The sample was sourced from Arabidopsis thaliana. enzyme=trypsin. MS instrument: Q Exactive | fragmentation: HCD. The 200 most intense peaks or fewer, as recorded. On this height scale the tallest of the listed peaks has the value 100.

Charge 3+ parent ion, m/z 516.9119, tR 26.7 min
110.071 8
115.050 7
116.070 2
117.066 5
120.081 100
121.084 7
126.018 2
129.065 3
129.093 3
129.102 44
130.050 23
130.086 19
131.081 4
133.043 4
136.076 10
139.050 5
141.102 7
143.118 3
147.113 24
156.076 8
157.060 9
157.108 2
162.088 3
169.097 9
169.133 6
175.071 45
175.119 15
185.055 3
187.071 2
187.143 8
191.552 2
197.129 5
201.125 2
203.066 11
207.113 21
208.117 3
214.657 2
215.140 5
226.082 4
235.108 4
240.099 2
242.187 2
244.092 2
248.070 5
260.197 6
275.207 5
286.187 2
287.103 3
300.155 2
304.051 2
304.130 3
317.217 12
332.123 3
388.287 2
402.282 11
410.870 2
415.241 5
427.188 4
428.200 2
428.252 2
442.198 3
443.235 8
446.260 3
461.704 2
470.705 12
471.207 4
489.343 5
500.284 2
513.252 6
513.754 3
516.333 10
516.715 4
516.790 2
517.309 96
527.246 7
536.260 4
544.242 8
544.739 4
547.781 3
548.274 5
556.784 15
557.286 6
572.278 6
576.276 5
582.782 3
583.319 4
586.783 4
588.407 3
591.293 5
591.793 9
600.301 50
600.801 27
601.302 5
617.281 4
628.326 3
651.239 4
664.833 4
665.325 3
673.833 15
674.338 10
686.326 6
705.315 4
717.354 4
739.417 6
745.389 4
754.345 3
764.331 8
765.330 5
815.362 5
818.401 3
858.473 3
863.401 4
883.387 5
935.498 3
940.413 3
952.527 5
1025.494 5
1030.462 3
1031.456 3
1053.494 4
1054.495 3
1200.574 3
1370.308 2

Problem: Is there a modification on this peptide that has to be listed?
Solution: Yes - carbamidomethylation on C5.

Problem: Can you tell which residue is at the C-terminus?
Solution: K, lysine.

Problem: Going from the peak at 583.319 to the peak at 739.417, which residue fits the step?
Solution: It works out to 156.098, which fits arginine (R) (residue mass 156.101).

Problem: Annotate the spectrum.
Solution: immonium H = 110.07, immonium F = 120.08, immonium F M+1 = 121.08, y1-H2O = 129.10, y1-NH3 = 130.09, immonium C(cam) = 133.04, y1 = 147.11, a2 = 175.07, b2-H2O = 185.06, int(EG) = 187.07, b2 = 203.07, int(SF-CO) = 207.11, int(SF-CO) M+1 = 208.12, int(SF) = 235.11, y2-H2O = 242.19, int(SC(cam)) = 248.07, y2 = 260.20, int(EGL) = 300.16, y3 = 317.22, b3-H2O = 332.12, y4-H2O = 428.25, y4 = 446.26, y9-H2O 2+ = 547.78, y9-NH3 2+ = 548.27, y9 2+ = 556.78, y9 2+ M+1 = 557.29, y5 = 583.32, y10-H2O 2+ = 591.29, y10-NH3 2+ = 591.79, y10 2+ = 600.30, y10 2+ M+1 = 600.80, y10 2+ M+2 = 601.30, y11-H2O 2+ = 664.83, y11-NH3 2+ = 665.33, y11 2+ = 673.83, y11 2+ M+1 = 674.34, y12 2+ = 717.35, y6 = 739.42, y8-NH3 = 935.50, y8 = 952.53

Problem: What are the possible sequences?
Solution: DSFSC(cam)NVRHEGLK
Assignment confidence: 0.99

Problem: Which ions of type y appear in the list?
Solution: y1, y2, y3, y4, y5, y6, y8, y9, y10, y11 and y12.

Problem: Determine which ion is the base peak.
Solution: m/z 120.081 is immonium F: the immonium ion of phenylalanine.

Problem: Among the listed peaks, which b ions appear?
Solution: b2.

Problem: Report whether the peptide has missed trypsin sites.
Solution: 1 altogether: after R8.